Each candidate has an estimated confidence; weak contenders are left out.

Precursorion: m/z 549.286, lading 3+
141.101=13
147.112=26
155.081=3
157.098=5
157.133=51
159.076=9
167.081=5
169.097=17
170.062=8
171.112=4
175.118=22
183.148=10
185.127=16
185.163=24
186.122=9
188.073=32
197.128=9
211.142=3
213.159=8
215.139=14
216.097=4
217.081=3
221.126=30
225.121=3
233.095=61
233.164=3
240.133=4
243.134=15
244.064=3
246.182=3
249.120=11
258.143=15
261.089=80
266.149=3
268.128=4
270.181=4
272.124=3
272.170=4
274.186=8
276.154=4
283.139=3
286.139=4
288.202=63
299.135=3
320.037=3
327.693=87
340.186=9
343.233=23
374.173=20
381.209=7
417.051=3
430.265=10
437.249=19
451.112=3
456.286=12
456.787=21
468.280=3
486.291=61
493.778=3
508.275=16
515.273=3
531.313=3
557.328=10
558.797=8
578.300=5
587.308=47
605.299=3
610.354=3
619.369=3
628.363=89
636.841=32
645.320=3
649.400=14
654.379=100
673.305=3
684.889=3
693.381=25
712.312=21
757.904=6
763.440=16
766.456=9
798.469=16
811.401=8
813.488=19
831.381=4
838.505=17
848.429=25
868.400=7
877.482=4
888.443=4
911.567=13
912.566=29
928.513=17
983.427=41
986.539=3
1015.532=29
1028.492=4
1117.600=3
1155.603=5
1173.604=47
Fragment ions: 147.112: y1 +K; 246.182: y2 +V; 343.233: y3 +P; 430.265: y4 +S; 531.313: y5 +T; 628.363: y6 +P; 813.488: y8 +GK; 928.513: y9 +D; 1015.532: y10 +S; 508.275: y10^2; 558.797: y11^2 +T; 1173.604: y12 +G; 587.308: y12^2; 636.841: y13^2 +V; 693.381: y14^2 +L; 757.904: y15^2 +E; 261.089: b2 +ME; 374.173: b3 +L; 610.354: y6-18; 1155.603: y12-18; 578.300: y12-18^2; 233.095: a2; 240.133: internal VGT-18; 258.143: internal VGT; 268.128: internal PTS-18; 270.181: internal LVG; 286.139: internal PTS
Proposed peptide: MELVGTSDGKPTSPVK
ID confidence: 99%
PTMs: none | Formula: C70H120N18O25S | Share of listed intensity explained: 37% | Cleavages seen: 14 of 15 | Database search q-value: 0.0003 | Neutral mass: 1644.836 Da | Order not fixed by the main ion series: G9-K10

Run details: organism=Arabidopsis thaliana. Protease used: trypsin.